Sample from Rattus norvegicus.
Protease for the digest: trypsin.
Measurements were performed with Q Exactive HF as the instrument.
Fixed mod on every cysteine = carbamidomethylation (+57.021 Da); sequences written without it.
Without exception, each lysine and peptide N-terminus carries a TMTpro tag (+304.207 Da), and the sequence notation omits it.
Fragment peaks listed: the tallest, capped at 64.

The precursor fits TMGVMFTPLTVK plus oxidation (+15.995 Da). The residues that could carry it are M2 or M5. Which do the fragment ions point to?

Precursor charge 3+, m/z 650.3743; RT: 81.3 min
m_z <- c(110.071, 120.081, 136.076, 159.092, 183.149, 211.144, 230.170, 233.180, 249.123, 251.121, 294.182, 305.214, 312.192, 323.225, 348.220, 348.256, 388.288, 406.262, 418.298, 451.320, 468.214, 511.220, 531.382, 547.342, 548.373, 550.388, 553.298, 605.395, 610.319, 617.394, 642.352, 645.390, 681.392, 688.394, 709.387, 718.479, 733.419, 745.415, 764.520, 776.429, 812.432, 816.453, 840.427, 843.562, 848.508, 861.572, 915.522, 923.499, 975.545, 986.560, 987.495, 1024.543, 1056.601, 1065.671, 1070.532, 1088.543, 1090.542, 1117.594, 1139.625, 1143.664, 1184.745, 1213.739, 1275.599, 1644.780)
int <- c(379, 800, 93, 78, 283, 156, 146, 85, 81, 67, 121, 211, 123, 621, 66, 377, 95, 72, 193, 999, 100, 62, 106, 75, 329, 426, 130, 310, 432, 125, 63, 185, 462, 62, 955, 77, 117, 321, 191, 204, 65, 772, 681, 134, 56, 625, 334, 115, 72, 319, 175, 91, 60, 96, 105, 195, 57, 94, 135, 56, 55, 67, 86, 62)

The modified residue is M2: TM(+15.99)GVMFTPLTVK. Modification at M2 explains b(2) at 553.298, b(3) at 610.319 and b(4) at 709.387; modification at M5 does not.

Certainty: very high
Labelled peaks: {"imm. F": 120.081, "int PL-CO": 183.149, "int PL": 211.144, "int FT": 249.123, "int TPL-H2O": 294.182, "cleaved tag": 305.214, "int TPL": 312.192, "b(1)": 406.262, "y(1)": 451.320, "y(2)": 550.388, "b(2)": 553.298, "b(3)": 610.319, "b(4)-CH4SO": 645.390, "a(4)": 681.392, "b(4)": 709.387, "y(4)": 764.520, "b(5)-CH4SO": 776.429, "a(5)": 812.432, "b(5)": 840.427, "y(5)-H2O": 843.562, "y(5)": 861.572, "b(6)-CH4SO": 923.499, "b(6)": 987.495, "b(7)-CH4SO": 1024.543, "b(7)-H2O": 1070.532, "b(7)": 1088.543}